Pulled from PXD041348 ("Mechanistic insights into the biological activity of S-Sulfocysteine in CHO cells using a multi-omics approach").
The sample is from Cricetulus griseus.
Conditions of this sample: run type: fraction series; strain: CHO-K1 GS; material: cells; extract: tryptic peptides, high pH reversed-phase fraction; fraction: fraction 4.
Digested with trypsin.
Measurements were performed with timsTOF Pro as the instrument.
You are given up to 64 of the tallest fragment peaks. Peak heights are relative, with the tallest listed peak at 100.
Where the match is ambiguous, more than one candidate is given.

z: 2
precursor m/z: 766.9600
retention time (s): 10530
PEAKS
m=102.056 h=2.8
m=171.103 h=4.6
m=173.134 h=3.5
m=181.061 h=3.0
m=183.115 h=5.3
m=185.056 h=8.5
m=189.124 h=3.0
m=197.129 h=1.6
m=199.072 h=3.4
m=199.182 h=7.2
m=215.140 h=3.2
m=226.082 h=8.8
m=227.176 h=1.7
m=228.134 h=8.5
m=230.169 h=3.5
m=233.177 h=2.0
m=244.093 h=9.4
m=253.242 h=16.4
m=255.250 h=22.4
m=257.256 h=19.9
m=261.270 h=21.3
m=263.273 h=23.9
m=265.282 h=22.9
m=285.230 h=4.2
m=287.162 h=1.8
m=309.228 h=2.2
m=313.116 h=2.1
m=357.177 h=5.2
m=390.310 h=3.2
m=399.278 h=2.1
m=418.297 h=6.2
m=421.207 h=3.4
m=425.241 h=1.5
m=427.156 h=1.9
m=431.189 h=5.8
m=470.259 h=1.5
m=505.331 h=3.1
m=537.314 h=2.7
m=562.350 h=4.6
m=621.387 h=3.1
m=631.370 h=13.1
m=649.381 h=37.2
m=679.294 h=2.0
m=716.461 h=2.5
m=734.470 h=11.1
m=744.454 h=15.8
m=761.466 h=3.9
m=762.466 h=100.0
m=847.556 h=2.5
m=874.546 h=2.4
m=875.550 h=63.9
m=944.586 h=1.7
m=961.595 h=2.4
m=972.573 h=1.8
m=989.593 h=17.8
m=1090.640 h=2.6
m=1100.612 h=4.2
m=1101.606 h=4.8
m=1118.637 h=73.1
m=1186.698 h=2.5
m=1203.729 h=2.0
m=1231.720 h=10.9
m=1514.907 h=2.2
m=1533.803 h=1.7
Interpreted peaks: 102.056 -> immonium E, 189.124 -> y2, 199.182 -> int. IL-CO, 226.082 -> int. NE-H2O, 227.176 -> int. IL, 228.134 -> int. LN, 244.093 -> int. NE, 357.177 -> int. LNE, 418.297 -> b1, 470.259 -> int. ILNE, 505.331 -> b2, 562.350 -> b3, 621.387 -> a4, 631.370 -> b4-H2O, 649.381 -> b4, 734.470 -> a5, 744.454 -> b5-H2O, 762.466 -> b5, 847.556 -> a6, 875.550 -> b6, 961.595 -> a7, 972.573 -> b7-NH3, 989.593 -> b7, 1090.640 -> a8, 1101.606 -> b8-NH3, 1118.637 -> b8, 1203.729 -> a9, 1231.720 -> b9
Call: [+304.2071]-ISGSILNELIGL, probability 0.99
Mods: a TMTpro tag on the N-terminus | Formula: C63[13C]7H122N14[15N]2O21 | Monoisotopic mass: 1531.9146 Da | Mass error: -6.0 ppm | Backbone bonds with an ion: 10 of 11 | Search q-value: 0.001 | Precursor neutral mass: 1531.905 Da | Specificity: one end was not made by the enzyme | Residues whose order the peaks leave open: G11-L12